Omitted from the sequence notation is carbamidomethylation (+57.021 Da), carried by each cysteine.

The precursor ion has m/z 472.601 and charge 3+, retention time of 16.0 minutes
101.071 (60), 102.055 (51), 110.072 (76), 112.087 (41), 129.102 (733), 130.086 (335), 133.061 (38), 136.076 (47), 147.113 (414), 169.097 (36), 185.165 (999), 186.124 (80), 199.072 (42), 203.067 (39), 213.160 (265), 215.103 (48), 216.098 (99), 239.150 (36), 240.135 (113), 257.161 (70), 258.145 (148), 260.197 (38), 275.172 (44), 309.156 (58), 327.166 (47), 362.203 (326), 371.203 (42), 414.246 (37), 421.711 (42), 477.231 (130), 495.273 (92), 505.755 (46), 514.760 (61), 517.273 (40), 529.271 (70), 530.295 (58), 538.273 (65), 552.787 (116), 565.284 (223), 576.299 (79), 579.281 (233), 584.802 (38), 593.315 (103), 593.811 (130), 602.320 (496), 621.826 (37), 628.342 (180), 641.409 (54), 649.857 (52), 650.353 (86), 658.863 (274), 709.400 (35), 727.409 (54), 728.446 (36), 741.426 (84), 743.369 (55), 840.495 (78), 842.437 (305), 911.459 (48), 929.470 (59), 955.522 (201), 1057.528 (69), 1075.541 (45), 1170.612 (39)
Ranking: {"VLVDREKVDSQK": 0.99}
Bond coverage: 9 of 11 | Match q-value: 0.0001 | Taxon: Mus musculus
Labelled peaks:
101.071 60 Q immonium
102.055 51 E immonium
110.072 76 ?
112.087 41 R-NH3 immonium
129.102 733 y1-H2O
130.086 335 y1-NH3
133.061 38 ?
136.076 47 ?
147.113 414 y1
169.097 36 ?
185.165 999 a2
186.124 80 ?
199.072 42 ?
203.067 39 int DS
213.160 265 b2
215.103 48 int VD
216.098 99 int SQ
239.150 36 ?
240.135 113 ?
257.161 70 y2-H2O
258.145 148 y2-NH3
260.197 38 ?
275.172 44 y2
309.156 58 ?
327.166 47 ?
362.203 326 y3
371.203 42 int VDR
414.246 37 int REK
421.711 42 ?
477.231 130 y4
495.273 92 y8²⁺
505.755 46 ?
514.760 61 ?
517.273 40 ?
529.271 70 int DREK
530.295 58 ?
538.273 65 ?
552.787 116 y9²⁺
565.284 223 ?
576.299 79 y5
579.281 233 ?
584.802 38 ?
593.315 103 y10-H2O²⁺
593.811 130 y10-NH3²⁺
602.320 496 y10²⁺
621.826 37 ?
628.342 180 ?
641.409 54 ?
649.857 52 y11-H2O²⁺
650.353 86 y11-NH3²⁺
658.863 274 y11²⁺
709.400 35 ?
727.409 54 ?
728.446 36 ?
741.426 84 ?
743.369 55 ?
840.495 78 b7
842.437 305 ?
911.459 48 ?
929.470 59 ?
955.522 201 ?
1057.528 69 ?
1075.541 45 ?
1170.612 39 ?

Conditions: Sample from Mus musculus. The sample: fraction: SAX fraction pH 11. The protease used was trypsin. Dissociation method: HCD.